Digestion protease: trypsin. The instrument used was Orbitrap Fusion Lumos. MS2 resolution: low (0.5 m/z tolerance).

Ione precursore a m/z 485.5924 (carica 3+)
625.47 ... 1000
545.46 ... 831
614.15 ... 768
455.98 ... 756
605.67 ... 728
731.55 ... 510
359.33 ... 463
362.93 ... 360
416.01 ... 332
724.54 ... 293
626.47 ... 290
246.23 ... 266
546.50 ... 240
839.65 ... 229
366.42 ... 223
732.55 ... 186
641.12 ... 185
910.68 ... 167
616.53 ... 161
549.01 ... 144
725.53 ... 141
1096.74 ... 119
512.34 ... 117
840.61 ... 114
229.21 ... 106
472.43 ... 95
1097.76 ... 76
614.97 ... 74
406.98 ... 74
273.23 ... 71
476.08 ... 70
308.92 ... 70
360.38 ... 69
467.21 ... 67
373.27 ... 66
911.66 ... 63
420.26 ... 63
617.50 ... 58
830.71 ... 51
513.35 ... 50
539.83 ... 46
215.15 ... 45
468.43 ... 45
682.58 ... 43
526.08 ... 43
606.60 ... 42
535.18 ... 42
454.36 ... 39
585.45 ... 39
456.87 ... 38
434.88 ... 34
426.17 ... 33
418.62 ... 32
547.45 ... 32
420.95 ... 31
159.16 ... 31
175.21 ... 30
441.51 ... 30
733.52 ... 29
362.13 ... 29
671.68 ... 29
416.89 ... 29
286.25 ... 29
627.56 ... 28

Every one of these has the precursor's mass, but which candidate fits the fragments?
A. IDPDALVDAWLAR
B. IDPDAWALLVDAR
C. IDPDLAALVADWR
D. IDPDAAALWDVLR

(A)
b and y ions matched in the spectrum: 22 for A, 8 for B, 10 for C and 7 for D.

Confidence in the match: 99%
Identified fragments: 159.16 immonium W | 175.21 y1 | 229.21 b2 | 246.23 y2 | 308.92 y5(2+) | 359.33 y3 | 360.38 y3 isotope | 362.93 b7(2+) | 366.42 y6(2+) | 416.01 y7(2+) | 455.98 b9(2+) | 472.43 y8(2+) | 512.34 b5 | 513.35 b5 isotope | 545.46 y4 | 546.50 y4 isotope | 549.01 b10(2+) | 605.67 b11(2+) | 614.15 y11(2+) | 616.53 y5 | 617.50 y5 isotope | 625.47 b6 | 626.47 b6 isotope | 641.12 b12(2+) | 671.68 y12(2+) | 724.54 b7 | 725.53 b7 isotope | 731.55 y6 | 732.55 y6 isotope | 830.71 y7 | 839.65 b8 | 840.61 b8 isotope | 910.68 b9 | 911.66 b9 isotope | 1096.74 b10 | 1097.76 b10 isotope